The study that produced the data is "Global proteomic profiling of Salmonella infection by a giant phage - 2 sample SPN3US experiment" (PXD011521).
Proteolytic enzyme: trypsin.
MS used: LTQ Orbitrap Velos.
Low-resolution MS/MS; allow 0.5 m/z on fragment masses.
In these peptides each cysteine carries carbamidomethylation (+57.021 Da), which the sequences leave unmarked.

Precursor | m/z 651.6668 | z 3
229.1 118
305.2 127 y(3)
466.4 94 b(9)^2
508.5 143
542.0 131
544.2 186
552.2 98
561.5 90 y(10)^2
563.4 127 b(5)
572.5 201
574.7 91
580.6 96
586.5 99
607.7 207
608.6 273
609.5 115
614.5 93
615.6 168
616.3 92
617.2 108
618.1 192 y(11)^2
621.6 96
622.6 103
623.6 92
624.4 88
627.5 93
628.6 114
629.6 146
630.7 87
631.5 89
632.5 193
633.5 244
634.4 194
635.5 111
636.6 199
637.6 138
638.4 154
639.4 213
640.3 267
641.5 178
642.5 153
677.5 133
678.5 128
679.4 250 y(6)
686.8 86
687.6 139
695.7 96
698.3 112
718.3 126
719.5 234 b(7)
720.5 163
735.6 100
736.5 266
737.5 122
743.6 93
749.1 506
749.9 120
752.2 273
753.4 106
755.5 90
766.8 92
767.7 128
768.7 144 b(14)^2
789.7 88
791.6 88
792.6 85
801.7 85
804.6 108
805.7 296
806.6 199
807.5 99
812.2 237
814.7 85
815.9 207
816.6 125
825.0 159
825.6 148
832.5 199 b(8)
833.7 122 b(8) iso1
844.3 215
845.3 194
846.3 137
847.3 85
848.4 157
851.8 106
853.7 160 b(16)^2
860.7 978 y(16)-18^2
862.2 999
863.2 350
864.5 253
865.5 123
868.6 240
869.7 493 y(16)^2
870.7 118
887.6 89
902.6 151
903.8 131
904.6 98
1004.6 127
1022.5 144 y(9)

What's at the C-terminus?
Lysine (K)

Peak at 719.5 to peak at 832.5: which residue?
For a gap of 113.0, the match is leucine or isoleucine (L/I), with residue mass 113.1.

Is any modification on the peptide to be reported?
No modifications to list.

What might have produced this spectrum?
1) SQAYLGVLVDDLCTLGTK, probability 99%

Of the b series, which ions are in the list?
b5, b7, b8, b9, b14 and b16.

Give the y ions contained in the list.
y3, y6, y9, y10, y11 and y16.

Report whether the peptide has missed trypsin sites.
Missed sites: 0.

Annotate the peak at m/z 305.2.
m/z 305.2 is due to y(3), that is, the last 3 residues (GTK), charge 1+.